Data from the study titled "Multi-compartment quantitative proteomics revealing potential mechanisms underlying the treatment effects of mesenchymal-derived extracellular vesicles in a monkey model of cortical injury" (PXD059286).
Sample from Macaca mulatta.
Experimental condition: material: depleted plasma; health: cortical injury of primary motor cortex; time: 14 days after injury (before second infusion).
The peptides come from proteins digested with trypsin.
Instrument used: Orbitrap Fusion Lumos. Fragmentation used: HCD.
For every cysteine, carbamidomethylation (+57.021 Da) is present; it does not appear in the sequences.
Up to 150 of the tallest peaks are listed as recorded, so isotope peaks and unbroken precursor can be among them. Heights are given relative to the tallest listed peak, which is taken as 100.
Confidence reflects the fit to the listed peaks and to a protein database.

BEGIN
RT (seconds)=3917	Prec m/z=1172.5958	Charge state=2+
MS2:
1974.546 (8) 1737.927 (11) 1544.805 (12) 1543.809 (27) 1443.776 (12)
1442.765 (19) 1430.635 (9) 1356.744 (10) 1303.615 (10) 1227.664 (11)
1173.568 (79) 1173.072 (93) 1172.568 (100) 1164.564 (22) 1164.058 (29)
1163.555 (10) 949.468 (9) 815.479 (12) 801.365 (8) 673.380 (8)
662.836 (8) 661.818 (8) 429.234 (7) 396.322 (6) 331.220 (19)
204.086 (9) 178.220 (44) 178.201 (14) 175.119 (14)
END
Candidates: {"VVTFCGHTSQANQVNSGGVLLR": 0.90}
Modified residues: only the fixed ones
Mass error: +0.7 ppm
Backbone bonds with an ion: 8 of 21
Neutral mass: 2343.177 Da
Fragment matches:
1164.058 p-NH3(2+)
1543.809 y15
1164.564 p-NH3(2+) 13C
1442.765 y14
175.119 y1
815.479 y8
1544.805 y15 13C
1443.776 y14 13C
1227.664 y12
1737.927 y17
1430.635 b13
949.468 y18(2+)
801.365 b7